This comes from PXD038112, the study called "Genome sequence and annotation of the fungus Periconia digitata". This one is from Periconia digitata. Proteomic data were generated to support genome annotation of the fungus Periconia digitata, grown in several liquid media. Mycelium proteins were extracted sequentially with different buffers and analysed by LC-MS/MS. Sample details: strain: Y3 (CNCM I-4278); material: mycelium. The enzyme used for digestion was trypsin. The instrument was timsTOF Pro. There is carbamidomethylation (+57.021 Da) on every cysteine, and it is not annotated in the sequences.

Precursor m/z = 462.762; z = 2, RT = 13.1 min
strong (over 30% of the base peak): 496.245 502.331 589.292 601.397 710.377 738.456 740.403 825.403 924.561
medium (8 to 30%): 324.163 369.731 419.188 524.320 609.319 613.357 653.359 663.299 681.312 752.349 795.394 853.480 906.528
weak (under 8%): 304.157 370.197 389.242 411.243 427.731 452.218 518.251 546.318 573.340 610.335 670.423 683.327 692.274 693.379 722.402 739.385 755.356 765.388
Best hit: ALSELVHR
Posterior probability: 0.98
Mods: none | Formula: C40H69N13O12 | Backbone bonds with an ion: 6 of 7 | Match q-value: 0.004 | From protein: alanine--glyoxylate transaminase (PDIGIT_LOCUS11434, A0A9W4UNW8) | Location: 366-373 | Neutral mass: 923.509 Da | Order taken from the database: H7-R8
Matched peaks:
mz,ion
740.403,y_6
653.359,y_5
613.357,b_6
853.480,y_7
524.320,y_4
411.243,y_3
722.402,y_6-18